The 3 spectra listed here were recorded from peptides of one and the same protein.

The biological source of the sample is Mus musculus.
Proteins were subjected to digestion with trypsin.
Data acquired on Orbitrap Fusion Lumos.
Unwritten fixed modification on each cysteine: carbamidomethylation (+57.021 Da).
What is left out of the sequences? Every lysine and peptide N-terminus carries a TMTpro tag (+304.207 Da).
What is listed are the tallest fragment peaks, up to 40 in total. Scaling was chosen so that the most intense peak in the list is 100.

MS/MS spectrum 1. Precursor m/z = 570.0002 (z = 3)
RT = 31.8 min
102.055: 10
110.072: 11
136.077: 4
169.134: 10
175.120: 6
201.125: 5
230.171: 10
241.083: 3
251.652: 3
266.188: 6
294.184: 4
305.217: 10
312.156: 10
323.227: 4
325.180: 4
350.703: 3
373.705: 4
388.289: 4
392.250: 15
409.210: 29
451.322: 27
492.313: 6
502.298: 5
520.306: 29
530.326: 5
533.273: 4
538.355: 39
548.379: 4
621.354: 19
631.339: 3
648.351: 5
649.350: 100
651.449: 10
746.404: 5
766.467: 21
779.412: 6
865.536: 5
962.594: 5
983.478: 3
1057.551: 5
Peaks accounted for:
| m/z | ion |
|---|---|
| 451.322 | y1 +K |
| 538.355 | y2 +S |
| 766.467 | y4 +DL |
| 865.536 | y5 +V |
| 962.594 | y6 +P |
| 530.326 | y7++ +P |
| 392.250 | b1 +S |
| 520.306 | b2 +Q |
| 649.350 | b3 +E |
| 746.404 | b4 +P |
| 1057.551 | b7 +PVD |
| 502.298 | b2-H2O |
| 631.339 | b3-H2O |
| 492.313 | a2 |
| 621.354 | a3 |
| 201.125 | int LS |
| 294.184 | int PPV |
| 312.156 | int PVD |
| 409.210 | int PPVD |
| 102.055 | imm E |
| 305.217 | whole tag |
What it could be:
1. SQEPPVDLSK: very high, 99%

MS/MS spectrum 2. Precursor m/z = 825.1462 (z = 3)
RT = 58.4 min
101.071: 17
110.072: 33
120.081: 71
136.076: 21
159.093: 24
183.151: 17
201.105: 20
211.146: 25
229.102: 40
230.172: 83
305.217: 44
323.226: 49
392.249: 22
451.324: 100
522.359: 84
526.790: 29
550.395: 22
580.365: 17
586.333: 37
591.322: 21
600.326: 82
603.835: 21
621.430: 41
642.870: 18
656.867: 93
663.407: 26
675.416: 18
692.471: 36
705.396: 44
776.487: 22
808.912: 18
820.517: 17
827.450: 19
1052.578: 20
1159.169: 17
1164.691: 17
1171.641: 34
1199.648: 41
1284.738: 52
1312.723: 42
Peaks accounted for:
| m/z | ion |
|---|---|
| 451.324 | y1 +K |
| 522.359 | y2 +A |
| 621.430 | y3 +V |
| 692.471 | y4 +A |
| 820.517 | y5 +Q |
| 675.416 | b3 +RVD |
| 1052.578 | b6 +FET |
| 526.790 | b6++ |
| 1199.648 | b7 +F |
| 600.326 | b7++ |
| 1312.723 | b8 +L |
| 656.867 | b8++ |
| 705.396 | b9++ +P |
| 827.450 | b11++ +ML |
| 591.322 | b7-H2O++ |
| 1284.738 | a8 |
| 183.151 | int LP-CO |
| 201.105 | int PM-CO |
| 211.146 | int LP |
| 229.102 | int PM |
| 101.071 | imm Q |
| 120.081 | imm F |
| 305.217 | whole tag |
What it could be:
1. RVDFETFLPMLQAVAK: very high, 99%

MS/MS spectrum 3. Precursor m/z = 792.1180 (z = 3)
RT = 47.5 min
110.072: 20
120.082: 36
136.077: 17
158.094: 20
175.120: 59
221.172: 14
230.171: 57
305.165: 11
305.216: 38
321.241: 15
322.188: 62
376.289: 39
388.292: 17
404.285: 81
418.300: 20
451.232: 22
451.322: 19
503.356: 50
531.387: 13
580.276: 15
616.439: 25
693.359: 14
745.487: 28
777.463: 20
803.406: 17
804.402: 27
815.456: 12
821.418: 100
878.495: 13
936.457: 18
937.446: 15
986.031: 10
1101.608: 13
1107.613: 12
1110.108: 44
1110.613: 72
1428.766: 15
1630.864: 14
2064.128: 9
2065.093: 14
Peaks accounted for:
| m/z | ion |
|---|---|
| 175.120 | y1 +R |
| 322.188 | y2 +F |
| 451.232 | y3 +E |
| 580.276 | y4 +E |
| 693.359 | y5 +L |
| 821.418 | y6 +Q |
| 936.457 | y7 +D |
| 986.031 | y13++ |
| 404.285 | b1 +V |
| 503.356 | b2 +V |
| 616.439 | b3 +I |
| 745.487 | b4 +E |
| 777.463 | b8++ |
| 158.094 | y1-NH3 |
| 305.165 | y2-NH3 |
| 803.406 | y6-H2O |
| 804.402 | y6-NH3 |
| 376.289 | a1 |
| 120.082 | imm F |
| 305.216 | whole tag |
What it could be:
1. VVIEFNKDQLEEFR: very high, 99%

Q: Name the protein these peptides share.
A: Myosin light chain 6B (Myl6b, Q8CI43).

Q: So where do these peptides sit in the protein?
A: SQEPPVDLSK (46-55), VVIEFNKDQLEEFR (56-69), RVDFETFLPMLQAVAK (120-135).

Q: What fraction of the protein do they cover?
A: The protein has 207 residues and they cover 40 of them (19%).